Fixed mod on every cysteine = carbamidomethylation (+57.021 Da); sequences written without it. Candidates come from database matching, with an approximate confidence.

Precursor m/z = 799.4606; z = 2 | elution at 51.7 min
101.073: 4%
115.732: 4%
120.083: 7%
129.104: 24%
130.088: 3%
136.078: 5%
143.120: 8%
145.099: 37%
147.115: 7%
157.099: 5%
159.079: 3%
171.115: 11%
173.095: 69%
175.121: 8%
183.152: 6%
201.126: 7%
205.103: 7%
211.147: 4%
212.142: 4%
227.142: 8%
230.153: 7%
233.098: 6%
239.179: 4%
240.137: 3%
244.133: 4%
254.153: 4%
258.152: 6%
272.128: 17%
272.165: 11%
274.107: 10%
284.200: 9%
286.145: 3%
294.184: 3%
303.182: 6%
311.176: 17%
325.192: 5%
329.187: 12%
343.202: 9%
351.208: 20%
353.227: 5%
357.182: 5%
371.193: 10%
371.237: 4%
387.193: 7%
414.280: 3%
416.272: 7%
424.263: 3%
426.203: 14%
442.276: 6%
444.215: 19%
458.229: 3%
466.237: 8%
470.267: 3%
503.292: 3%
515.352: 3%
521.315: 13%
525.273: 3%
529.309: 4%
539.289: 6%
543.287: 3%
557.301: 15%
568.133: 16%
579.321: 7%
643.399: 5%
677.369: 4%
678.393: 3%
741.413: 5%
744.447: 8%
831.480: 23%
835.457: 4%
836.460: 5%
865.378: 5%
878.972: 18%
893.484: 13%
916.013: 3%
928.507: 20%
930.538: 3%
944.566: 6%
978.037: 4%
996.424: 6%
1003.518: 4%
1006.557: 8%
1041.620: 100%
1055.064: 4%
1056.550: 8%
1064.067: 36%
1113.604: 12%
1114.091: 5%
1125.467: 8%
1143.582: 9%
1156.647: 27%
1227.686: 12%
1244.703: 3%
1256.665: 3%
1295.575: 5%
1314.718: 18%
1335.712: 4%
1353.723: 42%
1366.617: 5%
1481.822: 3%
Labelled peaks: imm. Q = 101.073, a2 = 143.120, b2 = 171.115, y1 = 175.121, int(ISA-18) = 254.153, int(ISA) = 272.165, int(SAD) = 274.107, b3 = 284.200, y2 = 303.182, int(TQV-18) = 311.176, int(TQV) = 329.187, b4-18 = 353.227, b4 = 371.237, int(ISAD) = 387.193, a5 = 414.280, y3 = 416.272, b5-18 = 424.263, b5 = 442.276, y9(2+) = 521.315, a6 = 529.309, b6-18 = 539.289, b6 = 557.301, y5 = 643.399, y6 = 744.447, y7 = 831.480, b9-18 = 836.460, y8 = 944.566, y9 = 1041.620, y10 = 1156.647, y11 = 1227.686, y12 = 1314.718
Match: IGISADPISTQVLQR, confident
Modifications: none | Calculated mass: 1596.8835 Da | Precursor mass error: +14.5 ppm | Bond coverage: 12 of 14 | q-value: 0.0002 | Measured neutral mass: 1596.907 Da

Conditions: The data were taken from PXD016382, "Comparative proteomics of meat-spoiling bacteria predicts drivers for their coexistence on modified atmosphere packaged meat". Conditions of this sample: material: bacterial cells; medium: meat simulation medium; time: exponential growth phase. The proteins were cleaved with trypsin. The spectra come from Q Exactive HF-X, and fragmentation was by HCD.